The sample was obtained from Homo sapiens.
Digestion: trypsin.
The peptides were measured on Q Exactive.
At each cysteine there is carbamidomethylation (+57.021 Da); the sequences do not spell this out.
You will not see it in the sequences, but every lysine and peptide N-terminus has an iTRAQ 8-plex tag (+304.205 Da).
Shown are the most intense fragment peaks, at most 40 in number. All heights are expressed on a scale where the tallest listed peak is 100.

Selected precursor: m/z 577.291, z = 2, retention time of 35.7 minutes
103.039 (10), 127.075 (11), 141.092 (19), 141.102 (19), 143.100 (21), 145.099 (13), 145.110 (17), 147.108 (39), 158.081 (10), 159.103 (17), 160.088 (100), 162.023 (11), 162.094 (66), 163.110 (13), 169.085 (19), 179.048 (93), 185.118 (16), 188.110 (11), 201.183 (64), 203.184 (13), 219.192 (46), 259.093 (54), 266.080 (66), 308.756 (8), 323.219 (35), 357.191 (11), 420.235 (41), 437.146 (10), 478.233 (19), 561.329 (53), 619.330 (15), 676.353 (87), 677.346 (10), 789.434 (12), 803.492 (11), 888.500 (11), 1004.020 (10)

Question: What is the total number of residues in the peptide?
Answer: Its length is 8 residues.

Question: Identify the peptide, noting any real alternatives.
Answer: NEAGIVSC
Assignment confidence: almost certain

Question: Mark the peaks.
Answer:
ion	m/z
y1	179.048
y2	266.080
y4	478.233
b3	619.330
b4	676.353
b5	789.434
b6	888.500

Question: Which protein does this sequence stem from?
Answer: Myopalladin (MYPN, Q86TC9), residues 1250 to 1257 (shared; other genes: 1).